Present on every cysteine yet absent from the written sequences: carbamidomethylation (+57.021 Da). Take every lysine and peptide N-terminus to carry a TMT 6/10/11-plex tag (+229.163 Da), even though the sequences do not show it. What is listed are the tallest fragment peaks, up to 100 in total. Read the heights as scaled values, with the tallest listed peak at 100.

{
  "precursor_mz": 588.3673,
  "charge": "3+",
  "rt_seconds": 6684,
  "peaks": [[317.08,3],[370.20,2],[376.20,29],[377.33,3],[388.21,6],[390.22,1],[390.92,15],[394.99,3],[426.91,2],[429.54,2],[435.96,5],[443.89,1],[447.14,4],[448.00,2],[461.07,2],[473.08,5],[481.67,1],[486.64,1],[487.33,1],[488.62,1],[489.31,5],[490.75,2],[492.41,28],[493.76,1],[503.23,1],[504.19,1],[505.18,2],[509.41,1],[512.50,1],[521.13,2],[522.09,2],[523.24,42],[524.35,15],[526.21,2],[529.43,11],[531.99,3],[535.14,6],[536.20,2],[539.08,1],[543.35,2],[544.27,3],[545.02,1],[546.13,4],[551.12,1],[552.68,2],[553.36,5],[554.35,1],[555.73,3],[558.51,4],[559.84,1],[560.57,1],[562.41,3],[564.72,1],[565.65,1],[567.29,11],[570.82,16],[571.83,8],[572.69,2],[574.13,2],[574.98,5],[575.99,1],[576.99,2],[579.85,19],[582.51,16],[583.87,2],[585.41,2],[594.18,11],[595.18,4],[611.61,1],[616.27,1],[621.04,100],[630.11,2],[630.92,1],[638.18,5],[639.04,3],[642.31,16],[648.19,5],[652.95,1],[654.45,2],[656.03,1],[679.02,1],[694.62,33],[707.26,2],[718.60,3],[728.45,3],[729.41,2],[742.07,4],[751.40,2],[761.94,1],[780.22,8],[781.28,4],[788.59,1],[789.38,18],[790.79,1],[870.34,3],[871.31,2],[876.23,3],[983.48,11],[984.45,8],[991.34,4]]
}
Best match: LVLDSIIWAFK
How sure: almost certain, 99%
PTMs: only the fixed ones; Mass error: +0.1 ppm; Protein match: Exportin-1 (Xpo1, Q6P5F9); Position in protein: 873-883
Peak identities:
376.20 y1
377.33 y1 13C
390.92 y4^2
447.14 y5^2
492.41 b7^2
523.24 y2
524.35 y2 13C
582.51 parent-18^3
594.18 y3
595.18 y3 13C
621.04 b9^2
642.31 a4
694.62 b10^2
870.34 b6
983.48 b7
984.45 b7 13C

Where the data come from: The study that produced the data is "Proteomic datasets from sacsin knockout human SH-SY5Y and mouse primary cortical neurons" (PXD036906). The origin of the sample is Mus musculus. Cleavage enzyme: trypsin. The fragments were produced by CID. MS2 resolution: low (0.5 m/z tolerance).